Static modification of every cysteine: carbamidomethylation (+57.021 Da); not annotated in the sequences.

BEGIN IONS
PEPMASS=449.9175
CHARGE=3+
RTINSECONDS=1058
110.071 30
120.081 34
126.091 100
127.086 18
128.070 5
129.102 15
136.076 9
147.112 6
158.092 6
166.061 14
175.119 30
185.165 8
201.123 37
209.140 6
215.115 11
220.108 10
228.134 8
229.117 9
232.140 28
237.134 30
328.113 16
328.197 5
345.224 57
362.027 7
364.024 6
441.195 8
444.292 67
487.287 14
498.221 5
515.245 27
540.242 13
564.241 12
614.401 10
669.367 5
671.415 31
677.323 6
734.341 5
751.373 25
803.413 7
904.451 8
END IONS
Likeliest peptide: VHPDDLGK(ac)VIGR
Confidence in the match: 0.99
Mods: acetylation on K8
Share of listed intensity explained: 70%
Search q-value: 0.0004
Protein match: RNA-binding protein KhpA (khpA, P0A4Q4)
Location: 37-48
Species: Streptomyces coelicolor
Identified fragments: {"Imm-K(ac)-17": 126.09, "y4": 444.29, "y3": 345.22, "int(DL-28)": 201.12, "y6": 671.42, "Imm-H": 110.07, "y1": 175.12, "b2": 237.13, "y2": 232.14, "int(PDD)": 328.11, "b5": 564.24, "y2-17": 215.12, "y5": 614.40, "int(DL)": 229.12, "int(PDDL)": 441.20, "b8": 904.45, "int(GK(ac))": 228.13, "y1-17": 158.09, "a2": 209.14, "b6": 677.32, "b7": 734.34, "int(PDDLG)": 498.22, "y3-17": 328.20}

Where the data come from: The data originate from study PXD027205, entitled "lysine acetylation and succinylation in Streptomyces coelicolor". Organism(s): Streptomyces coelicolor. Mycelium from TSB with 50 mM glucose was lysed in urea buffer with deacetylase inhibitors, TCA-precipitated and trypsin-digested. Acetyl- or succinyl-lysine peptides were enriched with antibody beads and run by nanoLC-MS/MS, data-dependent top 20, on a Q Exactive Orbitrap. The sample: strain: M145; material: mycelium cells; medium: TSB with 50 mM glucose; time: log phase, 2 days. The peptides come from proteins digested with trypsin. How were the spectra acquired? On Q Exactive HF-X, using HCD.